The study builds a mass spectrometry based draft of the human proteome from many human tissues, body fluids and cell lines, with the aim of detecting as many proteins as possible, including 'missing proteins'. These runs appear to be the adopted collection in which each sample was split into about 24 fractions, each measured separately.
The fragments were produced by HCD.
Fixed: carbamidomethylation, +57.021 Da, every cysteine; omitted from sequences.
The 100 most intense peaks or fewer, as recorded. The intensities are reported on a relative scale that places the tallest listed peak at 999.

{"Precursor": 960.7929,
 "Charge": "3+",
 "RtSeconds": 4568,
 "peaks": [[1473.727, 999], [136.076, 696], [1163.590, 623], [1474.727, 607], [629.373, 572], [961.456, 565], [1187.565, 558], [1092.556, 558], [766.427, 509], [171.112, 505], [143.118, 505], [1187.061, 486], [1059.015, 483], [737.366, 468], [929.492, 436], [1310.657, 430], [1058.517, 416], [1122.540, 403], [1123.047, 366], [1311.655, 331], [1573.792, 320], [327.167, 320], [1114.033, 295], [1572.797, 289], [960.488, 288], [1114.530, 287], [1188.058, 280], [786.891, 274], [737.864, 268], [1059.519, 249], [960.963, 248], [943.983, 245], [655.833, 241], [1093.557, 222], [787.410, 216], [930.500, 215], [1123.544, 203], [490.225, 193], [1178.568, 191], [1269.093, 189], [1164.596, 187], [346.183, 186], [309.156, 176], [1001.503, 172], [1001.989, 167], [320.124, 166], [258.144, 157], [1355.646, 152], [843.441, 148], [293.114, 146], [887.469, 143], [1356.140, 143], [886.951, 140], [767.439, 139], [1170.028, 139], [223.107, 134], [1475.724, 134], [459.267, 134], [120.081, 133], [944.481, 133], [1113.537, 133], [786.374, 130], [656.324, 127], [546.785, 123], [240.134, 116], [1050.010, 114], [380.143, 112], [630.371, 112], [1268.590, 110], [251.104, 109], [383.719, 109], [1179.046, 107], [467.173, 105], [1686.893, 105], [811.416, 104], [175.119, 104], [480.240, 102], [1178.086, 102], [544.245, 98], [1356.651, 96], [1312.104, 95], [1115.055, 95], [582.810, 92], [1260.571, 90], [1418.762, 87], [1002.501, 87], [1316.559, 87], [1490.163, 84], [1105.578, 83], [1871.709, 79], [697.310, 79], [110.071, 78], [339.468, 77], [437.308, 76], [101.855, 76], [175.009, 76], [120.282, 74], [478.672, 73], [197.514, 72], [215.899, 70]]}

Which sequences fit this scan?
GLSSYEQNDNSLVYFAYYHGLLGNR (high)

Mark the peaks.
1473.727 [y12+], 136.076 [immonium Y], 1163.590 [y10+], 1474.727 [y12+ isotope], 629.373 [y6+], 1187.565 [y20++ isotope], 1092.556 [y9+], 766.427 [y7+], 171.112 [b2+], 143.118 [a2+], 1187.061 [y20++], 1059.015 [y18++ isotope], 737.366 [y12++], 929.492 [y8+], 1310.657 [y11+], 1058.517 [y18++], 1122.540 [y19++], 1123.047 [y19++ isotope], 1311.655 [y11+ isotope], 1573.792 [y13+ isotope], 327.167 [b4-H2O+], 1114.033 [y19-NH3++], 1572.797 [y13+], 1114.530 [y19-NH3++ isotope], 1188.058 [y20++ 2nd isotope], 786.891 [y13++], 737.864 [y12++ isotope], 1059.519 [y18++ 2nd isotope], 943.983 [y16++], 655.833 [y11++], 1093.557 [y9+ isotope], 930.500 [y8+ isotope], 1123.544 [y19++ 2nd isotope], 490.225 [b5-H2O+], 1178.568 [y20-NH3++], 1269.093 [y21++ isotope], 1164.596 [y10+ isotope], 346.183 [y3+], 1001.503 [y17++], 258.144 [b3+], 1355.646 [y23++], 843.441 [y14++], 293.114 [internal-YE], 1356.140 [y23++ isotope], 886.951 [y15++], 223.107 [internal-SY-CO], 1475.724 [y12+ 2nd isotope], 459.267 [y4+], 120.081 [immonium F], 944.481 [y16++ isotope], 1113.537 [y19-H2O++], 546.785 [y9++], 240.134 [b3-H2O+], 1050.010 [y18-NH3++], 380.143 [internal-SYE], 630.371 [y6+ isotope], 1268.590 [y21++], 251.104 [internal-SY], 383.719 [y7++], 467.173 [internal-SSYE], 175.119 [y1+], 1356.651 [y23++ 2nd isotope], 1312.104 [y22++], 110.071 [immonium H]

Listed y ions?
y1, y3, y4, y6, y7, y8, y9, y10, y11, y12, y13, y14, y15, y16, y17, y18, y19, y20, y21, y22 and y23.

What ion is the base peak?
m/z: 1473.727 | Ion: y12+ | Description: the last 12 residues (YFAYYHGLLGNR), charge 1+

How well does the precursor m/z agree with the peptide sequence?
The calculated m/z is 960.7911, so the error is +1.9 ppm.